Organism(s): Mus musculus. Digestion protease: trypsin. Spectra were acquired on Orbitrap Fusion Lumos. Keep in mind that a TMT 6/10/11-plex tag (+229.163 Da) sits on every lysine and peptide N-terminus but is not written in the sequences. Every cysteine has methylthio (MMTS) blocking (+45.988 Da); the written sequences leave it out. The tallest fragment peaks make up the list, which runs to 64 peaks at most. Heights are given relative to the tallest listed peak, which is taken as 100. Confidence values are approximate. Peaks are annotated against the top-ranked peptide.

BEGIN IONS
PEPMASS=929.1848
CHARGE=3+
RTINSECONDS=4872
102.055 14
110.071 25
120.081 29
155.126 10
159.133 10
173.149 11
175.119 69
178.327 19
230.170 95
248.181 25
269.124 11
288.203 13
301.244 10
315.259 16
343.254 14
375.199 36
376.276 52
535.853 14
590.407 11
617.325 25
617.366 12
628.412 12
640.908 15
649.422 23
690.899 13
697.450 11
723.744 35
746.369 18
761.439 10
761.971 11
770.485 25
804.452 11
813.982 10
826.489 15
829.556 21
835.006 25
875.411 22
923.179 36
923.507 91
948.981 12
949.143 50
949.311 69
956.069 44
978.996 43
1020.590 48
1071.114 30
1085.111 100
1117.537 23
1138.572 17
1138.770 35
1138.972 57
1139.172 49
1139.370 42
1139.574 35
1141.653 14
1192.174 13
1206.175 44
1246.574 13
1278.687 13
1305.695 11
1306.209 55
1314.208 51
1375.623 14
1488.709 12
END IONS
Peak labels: 175.119 = y1, 375.199 = y3, 617.325 = y5, 746.369 = y6, 875.411 = y7, 1117.537 = y9, 1246.574 = y10, 1375.623 = y11, 1488.709 = y12, 978.996 = y16++, 343.254 = b1, 829.556 = b3, 535.853 = b5++, 649.422 = b7++, 770.485 = b9++, 835.006 = b10++, 956.069 = b12++, 1020.590 = b13++, 1085.111 = b14++, 1141.653 = b15++, 1206.175 = b16++, 1306.209 = b18++, 640.908 = b7-NH3++, 697.450 = b8-NH3++, 761.971 = b9-NH3++, 826.489 = b10-NH3++, 315.259 = a1, 923.179 = precursor-H2O+++, 923.507 = precursor-NH3+++, 102.055 = imm E, 230.170 = whole tag
Proposed sequence: IKELQARIEELEEEIEAER (prob. 50%) / LKELQARIEELEEELEAER (prob. 50%)